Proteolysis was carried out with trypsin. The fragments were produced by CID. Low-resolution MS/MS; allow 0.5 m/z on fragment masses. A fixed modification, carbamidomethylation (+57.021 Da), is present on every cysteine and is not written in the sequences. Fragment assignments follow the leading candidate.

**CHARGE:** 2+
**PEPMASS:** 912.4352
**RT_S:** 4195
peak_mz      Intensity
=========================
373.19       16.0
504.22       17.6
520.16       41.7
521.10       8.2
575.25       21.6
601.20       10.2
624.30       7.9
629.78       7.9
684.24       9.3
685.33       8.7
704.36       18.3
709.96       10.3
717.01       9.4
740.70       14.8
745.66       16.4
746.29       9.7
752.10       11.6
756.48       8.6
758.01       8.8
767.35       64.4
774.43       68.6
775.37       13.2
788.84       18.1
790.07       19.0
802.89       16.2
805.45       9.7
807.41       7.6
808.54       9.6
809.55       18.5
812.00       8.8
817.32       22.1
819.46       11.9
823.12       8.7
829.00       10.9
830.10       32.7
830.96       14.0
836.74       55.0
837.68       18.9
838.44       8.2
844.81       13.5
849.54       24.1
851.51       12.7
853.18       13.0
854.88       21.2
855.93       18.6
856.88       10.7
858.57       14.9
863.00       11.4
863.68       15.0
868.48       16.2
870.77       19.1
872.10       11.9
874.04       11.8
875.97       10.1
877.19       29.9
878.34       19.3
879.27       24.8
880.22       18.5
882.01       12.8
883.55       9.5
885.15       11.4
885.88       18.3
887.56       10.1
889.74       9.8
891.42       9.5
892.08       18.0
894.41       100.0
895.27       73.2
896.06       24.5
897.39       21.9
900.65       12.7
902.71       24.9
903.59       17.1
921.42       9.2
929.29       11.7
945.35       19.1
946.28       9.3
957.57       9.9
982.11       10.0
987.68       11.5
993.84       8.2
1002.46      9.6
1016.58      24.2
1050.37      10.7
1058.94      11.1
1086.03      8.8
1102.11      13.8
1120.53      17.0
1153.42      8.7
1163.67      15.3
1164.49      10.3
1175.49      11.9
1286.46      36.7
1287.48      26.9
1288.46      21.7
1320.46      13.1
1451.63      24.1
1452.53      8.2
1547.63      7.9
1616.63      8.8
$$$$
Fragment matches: y3 373.19 | y4 504.22 | y5 575.25 | y6 704.36 | y7 817.32 | y8 945.35 | y9 1016.58 | y10 1163.67 | y14 1547.63 | y14(2+) 774.43 | b8 879.27 | b10 1120.53 | b12 1320.46 | b13 1451.63 | y8 iso1 946.28 | y10 iso1 1164.49 | b13 iso1 1452.53
Putative peptide: LYGPDDFAQLEAMPTR [99%]
Modifications: none; Elemental formula: C81H122N20O26S; Calculated monoisotopic mass: 1822.8560 Da; Precursor mass error: -0.1 ppm; Bond coverage: 9 of 15; Order not fixed by the main ion series: L1-Y2, G3-D6, P14-R16